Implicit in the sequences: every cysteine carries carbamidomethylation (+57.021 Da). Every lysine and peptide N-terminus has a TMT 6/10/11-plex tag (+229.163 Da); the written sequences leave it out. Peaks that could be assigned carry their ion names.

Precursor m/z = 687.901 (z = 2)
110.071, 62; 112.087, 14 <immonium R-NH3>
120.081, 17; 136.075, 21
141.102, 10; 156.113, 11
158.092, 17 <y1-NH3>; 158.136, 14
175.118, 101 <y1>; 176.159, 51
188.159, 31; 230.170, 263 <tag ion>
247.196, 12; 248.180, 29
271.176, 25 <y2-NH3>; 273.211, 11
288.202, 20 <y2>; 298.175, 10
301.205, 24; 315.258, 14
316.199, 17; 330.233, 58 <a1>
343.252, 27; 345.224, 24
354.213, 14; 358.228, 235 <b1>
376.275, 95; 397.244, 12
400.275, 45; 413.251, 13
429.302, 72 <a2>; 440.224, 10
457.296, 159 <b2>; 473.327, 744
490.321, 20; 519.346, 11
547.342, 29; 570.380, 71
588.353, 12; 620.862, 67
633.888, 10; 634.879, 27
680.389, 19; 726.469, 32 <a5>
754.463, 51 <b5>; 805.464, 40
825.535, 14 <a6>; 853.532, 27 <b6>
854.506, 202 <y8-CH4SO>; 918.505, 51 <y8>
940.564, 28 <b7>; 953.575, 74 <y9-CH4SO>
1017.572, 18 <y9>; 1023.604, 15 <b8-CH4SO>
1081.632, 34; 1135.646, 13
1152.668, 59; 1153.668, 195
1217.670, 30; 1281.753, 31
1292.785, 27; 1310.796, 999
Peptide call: QVPSIVSM[Oxidation]LR [confident, 99%]
Mods: oxidation on M8
Intensity explained: 33%
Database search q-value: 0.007
Source protein: Caspase-3 (NEMVEDRAFT_v1g234845, A7S364)
Protein positions: 370-379
Species: Nematostella vectensis

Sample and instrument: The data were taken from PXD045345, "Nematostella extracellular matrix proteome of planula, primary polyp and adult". Derived from Nematostella vectensis. Sample details: material: decellularized mesoglea (extracellular matrix). The peptides come from proteins digested with trypsin. The spectra were recorded on Q Exactive.